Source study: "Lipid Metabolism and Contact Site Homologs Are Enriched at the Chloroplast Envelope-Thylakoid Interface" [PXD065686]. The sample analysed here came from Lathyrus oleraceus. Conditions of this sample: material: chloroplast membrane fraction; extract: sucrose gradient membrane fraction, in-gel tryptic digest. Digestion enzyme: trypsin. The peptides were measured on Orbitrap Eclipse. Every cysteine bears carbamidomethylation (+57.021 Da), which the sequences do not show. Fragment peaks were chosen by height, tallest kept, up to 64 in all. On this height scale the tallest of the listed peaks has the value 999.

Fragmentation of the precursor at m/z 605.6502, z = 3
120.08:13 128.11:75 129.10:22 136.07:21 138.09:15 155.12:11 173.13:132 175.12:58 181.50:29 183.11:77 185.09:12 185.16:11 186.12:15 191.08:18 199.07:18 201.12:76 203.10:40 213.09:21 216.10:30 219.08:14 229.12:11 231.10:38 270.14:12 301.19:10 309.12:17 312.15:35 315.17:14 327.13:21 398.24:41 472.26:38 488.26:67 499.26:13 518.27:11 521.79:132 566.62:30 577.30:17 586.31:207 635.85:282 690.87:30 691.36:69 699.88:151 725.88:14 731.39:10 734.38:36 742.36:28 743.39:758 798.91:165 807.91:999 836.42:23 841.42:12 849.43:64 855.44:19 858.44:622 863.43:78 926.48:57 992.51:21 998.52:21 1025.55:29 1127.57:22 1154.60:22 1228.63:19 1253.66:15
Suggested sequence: VTESQVEVAIRDNAQR
How sure: 99%
Modified residues: none
Formula: C74H127N25O28
Calculated monoisotopic mass: 1813.9282 Da
Bond coverage: 10 of 15
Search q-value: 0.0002
Measured neutral mass: 1813.929 Da
Order not fixed by the main ion series: A9-D12, N13-Q15
Peak identities:
- 175.12: y1
- 488.26: y4
- 472.26: y8^2
- 521.79: y9^2
- 586.31: y10^2
- 635.85: y11^2
- 699.88: y12^2
- 743.39: y13^2
- 807.91: y14^2
- 858.44: y15^2
- 201.12: b2
- 742.36: y6-NH3
- 855.44: y7-NH3
- 926.48: y8-NH3
- 1025.55: y9-NH3
- 1154.60: y10-NH3
- 577.30: y10-H2O^2
- 1253.66: y11-NH3
- 690.87: y12-H2O^2
- 691.36: y12-NH3^2
- 734.38: y13-H2O^2
- 798.91: y14-H2O^2
- 849.43: y15-H2O^2
- 183.11: b2-H2O
- 312.15: b3-H2O
- 173.13: a2
- 203.10: int TE-CO
- 213.09: int TE-H2O
- 216.10: int SQ
- 229.12: int VE
- 231.10: int TE
- 315.17: int SQV
- 499.26: int IRDN